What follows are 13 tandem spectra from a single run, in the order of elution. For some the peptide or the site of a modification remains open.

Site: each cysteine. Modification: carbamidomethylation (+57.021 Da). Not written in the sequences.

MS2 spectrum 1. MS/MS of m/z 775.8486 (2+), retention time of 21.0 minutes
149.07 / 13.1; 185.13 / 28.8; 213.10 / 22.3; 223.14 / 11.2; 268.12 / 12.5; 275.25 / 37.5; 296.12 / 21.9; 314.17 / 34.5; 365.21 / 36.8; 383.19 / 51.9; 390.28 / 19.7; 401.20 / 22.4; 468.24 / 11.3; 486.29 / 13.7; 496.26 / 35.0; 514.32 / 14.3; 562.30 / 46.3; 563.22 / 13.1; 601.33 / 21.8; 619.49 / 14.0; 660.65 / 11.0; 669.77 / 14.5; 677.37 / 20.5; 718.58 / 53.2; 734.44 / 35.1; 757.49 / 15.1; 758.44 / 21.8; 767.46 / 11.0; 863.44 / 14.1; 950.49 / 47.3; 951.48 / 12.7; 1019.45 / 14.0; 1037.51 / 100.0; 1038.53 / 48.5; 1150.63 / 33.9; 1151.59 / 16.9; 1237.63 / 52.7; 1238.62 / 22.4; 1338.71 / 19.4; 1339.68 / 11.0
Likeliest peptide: DPTSLSSEGN[Deamidated]GDDKK
Estimated probability: 0.95
PTMs: deamidation on N10 | Protein: Uncharacterized protein (Tb06.28P18.1040, Q585M2) | Residues whose order the peaks leave open: G11-D12
Assigned peaks: 185.13 (a(2)), 213.10 (b(2)), 275.25 (y(2)), 296.12 (b(3)-H2O), 314.17 (b(3)), 383.19 (b(4)-H2O), 390.28 (y(3)), 401.20 (b(4)), 486.29 (a(5)), 496.26 (b(5)-H2O), 514.32 (b(5)), 562.30 (y(5)), 563.22 (y(5) 13C), 601.33 (b(6)), 619.49 (y(12)++), 669.77 (y(13)++), 677.37 (y(6)), 718.58 (y(14)++), 734.44 (y(7)), 863.44 (y(8)), 950.49 (y(9)), 951.48 (y(9) 13C), 1019.45 (y(10)-H2O), 1037.51 (y(10)), 1038.53 (y(10) 13C), 1150.63 (y(11)), 1151.59 (y(11) 13C), 1237.63 (y(12)), 1238.62 (y(12) 13C), 1338.71 (y(13)), 1339.68 (y(13) 13C)

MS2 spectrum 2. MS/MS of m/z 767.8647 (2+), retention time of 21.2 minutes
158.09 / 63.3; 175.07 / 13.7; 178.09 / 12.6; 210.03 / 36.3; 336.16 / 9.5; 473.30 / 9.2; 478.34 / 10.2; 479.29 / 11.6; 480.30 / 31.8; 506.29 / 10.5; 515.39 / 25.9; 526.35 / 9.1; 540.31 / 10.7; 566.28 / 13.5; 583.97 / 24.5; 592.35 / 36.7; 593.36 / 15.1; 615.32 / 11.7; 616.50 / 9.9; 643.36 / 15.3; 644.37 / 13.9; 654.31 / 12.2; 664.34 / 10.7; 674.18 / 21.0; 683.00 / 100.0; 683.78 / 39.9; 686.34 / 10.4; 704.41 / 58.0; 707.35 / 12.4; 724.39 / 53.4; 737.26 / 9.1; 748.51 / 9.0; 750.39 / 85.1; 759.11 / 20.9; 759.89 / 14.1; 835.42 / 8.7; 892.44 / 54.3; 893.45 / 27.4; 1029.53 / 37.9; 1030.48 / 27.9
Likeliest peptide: GLPTHHGAGN[Deamidated]CVASR
Estimated probability: 0.95
PTMs: deamidation on N10 | Protein: Uncharacterized protein (Tb10.389.1160, Q388Z1) | Residues whose order the peaks leave open: G1-L2, P3-T4, A8-G9, C11-S14
Assigned peaks: 158.09 (y(1)-NH3), 175.07 (y(1)), 478.34 (a(5)), 506.29 (b(5)), 515.39 (y(10)++), 583.97 (y(11)++), 592.35 (y(5)), 593.36 (y(5) 13C), 615.32 (a(6)), 643.36 (b(6)), 683.00 (y(13)++), 707.35 (y(6)), 759.11 (prec-H2O++), 835.42 (y(8)), 892.44 (y(9)), 893.45 (y(9) 13C), 1029.53 (y(10)), 1030.48 (y(10) 13C)

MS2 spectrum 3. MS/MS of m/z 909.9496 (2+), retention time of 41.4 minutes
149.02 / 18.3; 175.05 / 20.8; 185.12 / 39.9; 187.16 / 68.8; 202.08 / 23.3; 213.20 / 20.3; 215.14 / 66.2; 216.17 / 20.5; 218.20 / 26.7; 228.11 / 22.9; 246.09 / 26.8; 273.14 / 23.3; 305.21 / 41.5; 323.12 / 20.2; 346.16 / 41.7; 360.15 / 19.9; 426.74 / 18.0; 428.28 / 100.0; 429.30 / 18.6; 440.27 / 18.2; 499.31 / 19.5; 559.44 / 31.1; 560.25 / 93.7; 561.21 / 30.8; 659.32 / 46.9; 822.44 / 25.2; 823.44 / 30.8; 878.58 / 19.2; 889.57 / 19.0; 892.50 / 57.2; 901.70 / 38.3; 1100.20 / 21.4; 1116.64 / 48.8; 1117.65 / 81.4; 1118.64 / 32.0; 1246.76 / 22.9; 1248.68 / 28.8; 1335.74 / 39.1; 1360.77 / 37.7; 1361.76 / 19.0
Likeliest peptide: TIMINEPQCN[Deamidated]QALSAK
Estimated probability: 0.50
Other possibilities: TIMINEPQCNQ[Deamidated]ALSAK 0.35; none of these 0.15
Same sequence; the site is what is uncertain.
Protein: Enoyl-CoA hydratase/isomerase domain-containing protein (Tb11.01.1910, Q383R4)
Assigned peaks (top candidate): 187.16 (a(2)), 215.14 (b(2)), 218.20 (y(2)), 305.21 (y(3)), 346.16 (b(3)), 559.44 (y(10)++), 892.50 (y(8)), 1117.65 (y(10)), 1118.64 (y(10) 13C), 1246.76 (y(11)), 1360.77 (y(12)), 1361.76 (y(12) 13C)

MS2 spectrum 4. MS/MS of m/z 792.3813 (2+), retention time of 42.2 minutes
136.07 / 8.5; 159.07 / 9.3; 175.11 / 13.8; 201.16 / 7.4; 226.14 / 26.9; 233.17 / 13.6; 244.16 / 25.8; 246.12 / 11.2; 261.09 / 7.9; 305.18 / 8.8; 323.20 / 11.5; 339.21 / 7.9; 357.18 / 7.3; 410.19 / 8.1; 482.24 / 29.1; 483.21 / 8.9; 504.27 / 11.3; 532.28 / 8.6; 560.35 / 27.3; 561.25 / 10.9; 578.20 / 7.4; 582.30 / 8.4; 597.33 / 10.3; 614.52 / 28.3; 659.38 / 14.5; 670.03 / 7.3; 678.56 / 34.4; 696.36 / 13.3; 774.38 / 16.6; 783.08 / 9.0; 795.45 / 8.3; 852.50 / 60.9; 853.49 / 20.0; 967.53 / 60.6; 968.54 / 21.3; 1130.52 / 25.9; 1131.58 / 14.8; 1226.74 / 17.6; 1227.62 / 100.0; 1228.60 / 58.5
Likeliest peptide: LDKPYN[Deamidated]GVVDCFR
Estimated probability: 0.95
PTMs: deamidation on N6 | Protein: ADP/ATP translocase (Tb10.61.1810, Q388C4) | Residues whose order the peaks leave open: L1-D2, C11-F12
Assigned peaks: 136.07 (Imm-Y), 175.11 (y(1)), 201.16 (a(2)), 305.18 (y(2)-NH3), 339.21 (b(3)-H2O), 357.18 (b(3)), 482.24 (y(3)), 483.21 (y(3) 13C), 597.33 (y(4)), 614.52 (y(10)++), 678.56 (y(11)++), 696.36 (y(5)), 795.45 (y(6)), 852.50 (y(7)), 853.49 (y(7) 13C), 967.53 (y(8)), 968.54 (y(8) 13C), 1130.52 (y(9)), 1131.58 (y(9) 13C), 1227.62 (y(10)), 1228.60 (y(10) 13C)

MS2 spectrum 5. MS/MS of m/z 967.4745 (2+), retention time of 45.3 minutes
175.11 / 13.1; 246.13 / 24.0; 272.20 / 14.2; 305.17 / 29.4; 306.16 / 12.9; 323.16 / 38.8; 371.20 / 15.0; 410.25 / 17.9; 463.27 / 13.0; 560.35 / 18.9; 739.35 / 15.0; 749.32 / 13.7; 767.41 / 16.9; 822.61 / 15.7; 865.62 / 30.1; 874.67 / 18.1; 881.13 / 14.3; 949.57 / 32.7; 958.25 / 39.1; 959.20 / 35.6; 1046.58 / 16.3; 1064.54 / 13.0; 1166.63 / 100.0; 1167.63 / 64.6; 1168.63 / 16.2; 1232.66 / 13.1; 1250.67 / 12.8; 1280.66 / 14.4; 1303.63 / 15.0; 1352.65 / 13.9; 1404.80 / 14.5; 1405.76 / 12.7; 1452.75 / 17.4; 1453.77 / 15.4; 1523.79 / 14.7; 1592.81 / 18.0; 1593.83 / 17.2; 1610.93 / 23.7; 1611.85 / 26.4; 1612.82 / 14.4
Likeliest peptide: TAVGEATHPCVFYEVPR with an M+1 precursor
Estimated probability: 0.90
PTMs: only the fixed ones | Protein: Tetrapyrrole methylase domain-containing protein (Tb09.211.3170, Q38DI8) | Residues whose order the peaks leave open: T1-A2, V3-A6, P9-E14, V15-P16
Assigned peaks: 175.11 (y(1)), 272.20 (y(2) or b(3)), 371.20 (y(3)), 739.35 (a(8)), 749.32 (b(8)-H2O), 767.41 (b(8)), 822.61 (y(14)-H2O++ or b(15)-H2O++), 881.13 (y(15)++), 958.25 (prec-H2O++), 1166.63 (y(9)), 1167.63 (y(9) 13C), 1303.63 (y(10)), 1404.80 (y(11)), 1405.76 (y(11) 13C)

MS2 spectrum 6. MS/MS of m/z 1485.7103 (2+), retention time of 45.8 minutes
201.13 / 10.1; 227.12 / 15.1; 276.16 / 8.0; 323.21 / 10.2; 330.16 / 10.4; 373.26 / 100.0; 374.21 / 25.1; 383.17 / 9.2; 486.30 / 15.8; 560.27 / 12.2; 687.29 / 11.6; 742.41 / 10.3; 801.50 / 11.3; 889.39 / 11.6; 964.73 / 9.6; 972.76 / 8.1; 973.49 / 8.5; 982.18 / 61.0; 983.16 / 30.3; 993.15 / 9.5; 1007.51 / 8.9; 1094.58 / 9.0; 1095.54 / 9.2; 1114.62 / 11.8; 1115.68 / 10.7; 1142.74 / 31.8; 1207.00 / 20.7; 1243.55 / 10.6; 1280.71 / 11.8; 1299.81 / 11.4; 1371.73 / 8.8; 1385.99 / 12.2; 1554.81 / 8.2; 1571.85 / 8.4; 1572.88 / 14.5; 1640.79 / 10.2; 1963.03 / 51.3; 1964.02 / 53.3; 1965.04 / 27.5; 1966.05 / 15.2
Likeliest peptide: AEELDEPVADTEVAEKEPTDSEVIPEK with an M+1 precursor
Estimated probability: 0.99
PTMs: none | Protein: Paraflagellar rod protein (Tb03.5L5.480, Q580U4) | Residues whose order the peaks leave open: A1-E2, L4-D5, P7-V13, A14-E15, P18-D20, S21-V23, E26-K27
Assigned peaks: 201.13 (b(2)), 276.16 (y(2)), 330.16 (b(3)), 373.26 (y(3)), 374.21 (y(3) 13C), 486.30 (y(4)), 687.29 (b(6)), 801.50 (y(7)), 1114.62 (y(10)), 1207.00 (y(22)++), 1243.55 (y(11)), 1371.73 (y(12)), 1554.81 (y(14)-NH3), 1571.85 (y(14))

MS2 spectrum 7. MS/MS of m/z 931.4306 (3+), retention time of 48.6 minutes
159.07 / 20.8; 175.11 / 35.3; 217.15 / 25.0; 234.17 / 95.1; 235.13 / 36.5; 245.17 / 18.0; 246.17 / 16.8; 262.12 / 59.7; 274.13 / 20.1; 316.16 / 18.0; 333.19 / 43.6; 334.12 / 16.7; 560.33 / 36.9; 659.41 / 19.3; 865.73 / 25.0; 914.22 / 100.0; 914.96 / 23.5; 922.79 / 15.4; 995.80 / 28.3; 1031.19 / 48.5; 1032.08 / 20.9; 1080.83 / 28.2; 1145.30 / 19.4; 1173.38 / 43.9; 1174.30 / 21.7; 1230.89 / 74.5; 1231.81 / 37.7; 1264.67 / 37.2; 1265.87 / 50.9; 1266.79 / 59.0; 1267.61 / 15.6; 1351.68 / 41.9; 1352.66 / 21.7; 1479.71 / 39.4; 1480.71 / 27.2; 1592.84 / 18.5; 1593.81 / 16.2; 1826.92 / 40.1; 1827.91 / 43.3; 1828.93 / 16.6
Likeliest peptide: NFAN[Deamidated]GGAVAYPHIQSPYEYEEAAHR
Estimated probability: 0.65
Other possibilities: NFANGGAVAYPHIQ[Deamidated]SPYEYEEAAHR 0.25
Same sequence; the site is what is uncertain.
Protein: Uncharacterized protein (30M24.380, Q586P5)
Assigned peaks (top candidate): 175.11 (y(1)), 234.17 (a(2)), 245.17 (b(2)-NH3), 262.12 (b(2)), 316.16 (b(3)-NH3), 333.19 (b(3)), 865.73 (y(14)++), 914.22 (y(15)++), 995.80 (y(16)++), 1031.19 (y(17)++), 1080.83 (y(18)++), 1173.38 (y(21)++), 1230.89 (y(22)++), 1264.67 (y(10)), 1265.87 (y(23)++), 1351.68 (y(11)), 1352.66 (y(11) 13C), 1479.71 (y(12)), 1480.71 (y(12) 13C), 1592.84 (y(13)), 1593.81 (y(13) 13C), 1826.92 (y(15)), 1827.91 (y(15) 13C)

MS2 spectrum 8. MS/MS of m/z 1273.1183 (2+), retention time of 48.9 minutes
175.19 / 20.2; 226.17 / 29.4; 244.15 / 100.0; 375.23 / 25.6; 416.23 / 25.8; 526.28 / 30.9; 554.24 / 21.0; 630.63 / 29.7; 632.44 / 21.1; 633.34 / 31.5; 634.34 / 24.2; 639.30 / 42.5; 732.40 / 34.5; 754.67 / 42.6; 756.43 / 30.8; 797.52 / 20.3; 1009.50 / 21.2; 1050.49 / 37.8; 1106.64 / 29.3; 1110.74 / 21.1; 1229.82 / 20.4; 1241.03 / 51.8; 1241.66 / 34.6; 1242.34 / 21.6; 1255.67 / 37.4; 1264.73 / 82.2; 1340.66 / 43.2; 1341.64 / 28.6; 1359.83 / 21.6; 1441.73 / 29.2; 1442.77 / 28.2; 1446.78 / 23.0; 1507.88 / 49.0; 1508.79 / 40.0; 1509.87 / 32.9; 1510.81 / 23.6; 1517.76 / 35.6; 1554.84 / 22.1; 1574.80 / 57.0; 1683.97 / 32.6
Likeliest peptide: no peptide assigned

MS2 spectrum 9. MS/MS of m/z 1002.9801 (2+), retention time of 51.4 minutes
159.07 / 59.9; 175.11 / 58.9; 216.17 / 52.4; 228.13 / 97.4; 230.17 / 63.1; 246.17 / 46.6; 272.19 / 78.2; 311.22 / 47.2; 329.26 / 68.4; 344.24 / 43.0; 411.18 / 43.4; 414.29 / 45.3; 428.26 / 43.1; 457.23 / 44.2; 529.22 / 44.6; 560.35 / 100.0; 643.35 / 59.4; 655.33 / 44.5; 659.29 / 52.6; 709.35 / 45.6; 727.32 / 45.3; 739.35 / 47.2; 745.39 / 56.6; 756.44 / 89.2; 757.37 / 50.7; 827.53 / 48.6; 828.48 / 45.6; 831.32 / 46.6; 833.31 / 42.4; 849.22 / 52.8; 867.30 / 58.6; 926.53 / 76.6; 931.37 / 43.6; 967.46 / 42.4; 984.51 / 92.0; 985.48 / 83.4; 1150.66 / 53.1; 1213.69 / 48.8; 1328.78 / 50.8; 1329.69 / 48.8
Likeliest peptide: WEQTMDSTVVAGVADAAPR with an M+1 precursor
Estimated probability: 0.98
PTMs: none | Protein: Chaperonin HSP60, mitochondrial (Tb06.4F7.210, Q586A7) | Residues whose order the peaks leave open: W1-M5, S7-V9, G12-A14
Assigned peaks: 175.11 (y(1)), 272.19 (y(2)), 414.29 (y(4)), 529.22 (y(5)), 659.29 (b(5)-NH3), 756.44 (y(8)), 757.37 (y(8) 13C), 827.53 (y(9)), 926.53 (y(10)), 1213.69 (y(13)), 1328.78 (y(14)), 1329.69 (y(14) 13C)

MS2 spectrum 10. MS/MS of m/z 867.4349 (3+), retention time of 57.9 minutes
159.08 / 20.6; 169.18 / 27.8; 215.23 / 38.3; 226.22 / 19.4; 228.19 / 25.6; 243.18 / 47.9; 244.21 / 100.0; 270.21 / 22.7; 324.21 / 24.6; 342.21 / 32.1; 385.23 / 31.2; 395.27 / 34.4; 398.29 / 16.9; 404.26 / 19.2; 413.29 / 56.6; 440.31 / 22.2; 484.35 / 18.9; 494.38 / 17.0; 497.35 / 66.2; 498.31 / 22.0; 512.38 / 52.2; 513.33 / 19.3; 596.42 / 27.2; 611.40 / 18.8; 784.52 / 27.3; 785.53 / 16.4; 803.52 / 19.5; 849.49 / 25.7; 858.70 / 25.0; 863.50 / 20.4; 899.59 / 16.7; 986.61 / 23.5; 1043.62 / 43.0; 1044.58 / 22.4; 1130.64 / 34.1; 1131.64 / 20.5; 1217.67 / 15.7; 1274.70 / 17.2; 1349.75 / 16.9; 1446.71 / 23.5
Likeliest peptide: ELVAVVQSTLNGN[Deamidated]GSSGSDGMVGPVPK
Estimated probability: 0.50
Other possibilities: ELVAVVQSTLN[Deamidated]GNGSSGSDGMVGPVPK 0.40; none of these 0.10
Protein: Prokaryotic-type class I peptide chain release factors domain-containing protein (Tb10.70.7440, Q38CG3)
Assigned peaks (top candidate): 215.23 (a(2)), 226.22 (y(2)-H2O), 243.18 (b(2)), 244.21 (y(2)), 324.21 (b(3)-H2O), 342.21 (b(3)), 395.27 (b(4)-H2O), 413.29 (b(4)), 440.31 (y(4)), 484.35 (a(5)), 494.38 (b(5)-H2O), 497.35 (y(5)), 498.31 (y(5) 13C), 512.38 (b(5)), 513.33 (b(5) 13C), 596.42 (y(6)), 611.40 (b(6)), 784.52 (y(8)), 785.53 (y(8) 13C), 899.59 (y(9) or a(9)), 986.61 (y(10)), 1043.62 (y(11)), 1044.58 (y(11) 13C), 1130.64 (y(12)), 1131.64 (y(12) 13C), 1217.67 (y(13)), 1274.70 (y(14)), 1446.71 (y(16))

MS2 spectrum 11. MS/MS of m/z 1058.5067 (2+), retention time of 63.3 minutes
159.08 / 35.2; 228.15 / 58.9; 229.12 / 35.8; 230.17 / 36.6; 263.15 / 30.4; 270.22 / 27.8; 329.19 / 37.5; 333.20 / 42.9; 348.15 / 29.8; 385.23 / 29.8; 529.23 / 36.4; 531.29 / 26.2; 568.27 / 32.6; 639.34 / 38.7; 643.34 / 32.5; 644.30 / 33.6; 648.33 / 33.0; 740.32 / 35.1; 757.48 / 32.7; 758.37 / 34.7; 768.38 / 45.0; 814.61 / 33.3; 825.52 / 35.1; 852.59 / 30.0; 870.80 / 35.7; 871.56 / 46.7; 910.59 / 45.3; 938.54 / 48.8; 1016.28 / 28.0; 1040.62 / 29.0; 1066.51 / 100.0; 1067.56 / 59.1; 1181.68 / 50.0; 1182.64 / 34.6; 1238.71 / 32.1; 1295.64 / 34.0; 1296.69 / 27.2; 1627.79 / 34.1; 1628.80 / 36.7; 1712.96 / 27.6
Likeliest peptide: RFTYAEGLQN[Deamidated]GGFANIIDE
Estimated probability: 0.90
Other possibilities: RFTYAEGLQ[Deamidated]NGGFANIIDE 0.10
Same sequence; the site is what is uncertain.
PTMs: deamidation on N10 | Protein: LicD/FKTN/FKRP nucleotidyltransferase domain-containing protein (Tb11.01.6180, Q381Y0) | Residues whose order the peaks leave open: R1-Y4, F13-A14, D18-E19
Assigned peaks (top candidate): 263.15 (y(2)), 568.27 (b(4)), 639.34 (b(5)), 648.33 (b(12)++), 757.48 (b(14)++), 768.38 (b(6)), 814.61 (b(15)++), 825.52 (b(7)), 938.54 (b(8)), 1066.51 (b(9)), 1067.56 (b(9) 13C), 1181.68 (b(10)), 1182.64 (b(10) 13C), 1238.71 (b(11)), 1295.64 (b(12)), 1296.69 (b(12) 13C), 1627.79 (b(15)), 1628.80 (b(15) 13C), 1712.96 (a(16))

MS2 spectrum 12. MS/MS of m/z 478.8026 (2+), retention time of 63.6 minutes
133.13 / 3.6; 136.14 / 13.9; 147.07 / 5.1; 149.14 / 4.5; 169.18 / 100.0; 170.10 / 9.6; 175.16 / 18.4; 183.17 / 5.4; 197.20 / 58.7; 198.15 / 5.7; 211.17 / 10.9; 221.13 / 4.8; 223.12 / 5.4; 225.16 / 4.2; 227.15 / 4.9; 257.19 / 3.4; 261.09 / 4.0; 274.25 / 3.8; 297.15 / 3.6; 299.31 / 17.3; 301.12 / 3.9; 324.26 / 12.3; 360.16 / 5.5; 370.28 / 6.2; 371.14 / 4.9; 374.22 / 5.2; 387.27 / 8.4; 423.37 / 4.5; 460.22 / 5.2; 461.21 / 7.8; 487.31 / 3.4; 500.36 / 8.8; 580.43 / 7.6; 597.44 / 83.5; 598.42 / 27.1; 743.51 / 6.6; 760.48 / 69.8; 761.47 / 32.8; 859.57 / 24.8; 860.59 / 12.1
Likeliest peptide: PVYPLLVR
Estimated probability: 0.99
PTMs: none | Protein: Uncharacterized protein (Tb11.47.0020, Q387C3) | Residues whose order the peaks leave open: none
Assigned peaks: 136.14 (Imm-Y), 169.18 (a(2)), 175.16 (y(1)), 197.20 (b(2)), 257.19 (y(2)-NH3), 274.25 (y(2)), 299.31 (y(5)++), 360.16 (b(3)), 370.28 (y(3)-NH3), 387.27 (y(3)), 500.36 (y(4)), 580.43 (y(5)-NH3), 597.44 (y(5)), 598.42 (y(5) 13C), 743.51 (y(6)-NH3), 760.48 (y(6)), 761.47 (y(6) 13C), 859.57 (y(7)), 860.59 (y(7) 13C)

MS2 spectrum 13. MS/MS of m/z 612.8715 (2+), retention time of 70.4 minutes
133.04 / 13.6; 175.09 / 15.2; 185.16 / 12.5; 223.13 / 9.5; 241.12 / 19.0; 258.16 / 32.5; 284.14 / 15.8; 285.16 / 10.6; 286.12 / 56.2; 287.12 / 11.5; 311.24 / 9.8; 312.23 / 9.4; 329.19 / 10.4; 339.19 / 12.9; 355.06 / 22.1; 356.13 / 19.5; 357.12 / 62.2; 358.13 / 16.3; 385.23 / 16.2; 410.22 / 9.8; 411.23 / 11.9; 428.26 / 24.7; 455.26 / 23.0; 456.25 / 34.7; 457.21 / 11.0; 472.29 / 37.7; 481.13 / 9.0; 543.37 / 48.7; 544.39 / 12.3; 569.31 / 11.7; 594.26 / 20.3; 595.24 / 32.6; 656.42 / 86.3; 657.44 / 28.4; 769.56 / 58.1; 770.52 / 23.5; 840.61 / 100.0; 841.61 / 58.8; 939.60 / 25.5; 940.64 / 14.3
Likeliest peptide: N[Deamidated]GLVAIIAPSLR
Estimated probability: 0.98
PTMs: deamidation on N1 | Protein: REH2 DRSM domain-containing protein (Tb08.5H5.450, Q57UJ4) | Residues whose order the peaks leave open: N1-L3, P9-L11
Assigned peaks: 175.09 (y(1)), 258.16 (a(3)), 286.12 (b(3)), 329.19 (y(6)++), 385.23 (b(4)), 428.26 (a(5)), 455.26 (y(4)-NH3), 456.25 (b(5)), 457.21 (b(5) 13C), 472.29 (y(4)), 543.37 (y(5)), 544.39 (y(5) 13C), 569.31 (b(6)), 656.42 (y(6)), 657.44 (y(6) 13C), 769.56 (y(7)), 770.52 (y(7) 13C), 840.61 (y(8)), 841.61 (y(8) 13C), 939.60 (y(9)), 940.64 (y(9) 13C)

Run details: Taxon: Trypanosoma brucei. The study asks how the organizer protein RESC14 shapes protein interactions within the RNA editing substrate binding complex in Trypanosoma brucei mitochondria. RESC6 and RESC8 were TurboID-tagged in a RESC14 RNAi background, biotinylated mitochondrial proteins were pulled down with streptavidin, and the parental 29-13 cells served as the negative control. Conditions of this sample: strain: procyclic form 29-13; material: mitochondrial extract; extract: streptavidin pulldown of biotinylated proteins; genotype: RESC6-TurboID, RESC14 RNAi. Peptides were generated by digestion with trypsin. MS/MS on Orbitrap Fusion Lumos, fragmentation by HCD. MS2 resolution: low (0.5 m/z tolerance).